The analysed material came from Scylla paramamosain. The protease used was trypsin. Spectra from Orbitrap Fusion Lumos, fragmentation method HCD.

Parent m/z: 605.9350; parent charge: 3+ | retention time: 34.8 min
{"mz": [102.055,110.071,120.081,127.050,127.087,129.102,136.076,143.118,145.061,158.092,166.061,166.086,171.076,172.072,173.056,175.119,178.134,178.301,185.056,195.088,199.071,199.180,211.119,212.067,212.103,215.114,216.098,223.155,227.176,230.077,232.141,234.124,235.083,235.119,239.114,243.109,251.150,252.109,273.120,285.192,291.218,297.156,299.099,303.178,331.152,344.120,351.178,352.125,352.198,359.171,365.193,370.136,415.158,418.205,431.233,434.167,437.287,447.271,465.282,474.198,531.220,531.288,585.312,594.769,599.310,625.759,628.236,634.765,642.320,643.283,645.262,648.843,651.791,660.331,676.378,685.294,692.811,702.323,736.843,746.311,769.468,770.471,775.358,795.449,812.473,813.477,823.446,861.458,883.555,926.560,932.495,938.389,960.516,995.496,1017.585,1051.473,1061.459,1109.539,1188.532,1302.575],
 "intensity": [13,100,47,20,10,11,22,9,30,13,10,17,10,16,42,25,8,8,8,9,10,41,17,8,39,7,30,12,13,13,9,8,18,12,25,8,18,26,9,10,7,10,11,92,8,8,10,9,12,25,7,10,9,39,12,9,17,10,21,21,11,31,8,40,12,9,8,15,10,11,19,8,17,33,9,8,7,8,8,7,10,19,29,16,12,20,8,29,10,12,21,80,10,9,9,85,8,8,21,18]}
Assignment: DGGNAVNHLM(+31.99)DELDAGR
Assignment confidence: high, 90%
Other possibilities: none found
Modified residues: dioxidation on M10; Molecular formula: C71H114N24O30S; Mass error: -1.2 ppm; Matched intensity: 49%; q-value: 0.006; Order not fixed by the main ion series: D1-G2
Fragment annotation: [(175.119, "y_1+ +R"), (232.141, "y_2+ +G"), (303.178, "y_3+ +A"), (418.205, "y_4+ +D"), (531.288, "y_5+ +L"), (660.331, "y_6+ +E"), (775.358, "y_7+ +D"), (938.389, "y_8+ +M(+31.99)"), (1051.473, "y_9+ +L"), (1188.532, "y_10+ +H"), (594.769, "y_10++"), (1302.575, "y_11+ +N"), (651.791, "y_11++"), (736.843, "y_13++ +AV"), (173.056, "b_2+ +DG"), (230.077, "b_3+ +G"), (344.120, "b_4+ +N"), (415.158, "b_5+ +A"), (158.092, "y_1-NH3+"), (215.114, "y_2-NH3+"), (642.320, "y_6-H2O+"), (643.283, "y_11-NH3++"), (692.811, "y_12-NH3++"), (212.067, "b_3-H2O+"), (145.061, "a_2+"), (172.072, "internal GN"), (223.155, "internal HL-CO"), (243.109, "internal GNA"), (251.150, "internal HL"), (252.109, "internal NH"), (351.178, "internal VNH"), (365.193, "internal NHL"), (102.055, "Imm-E"), (110.071, "Imm-H")]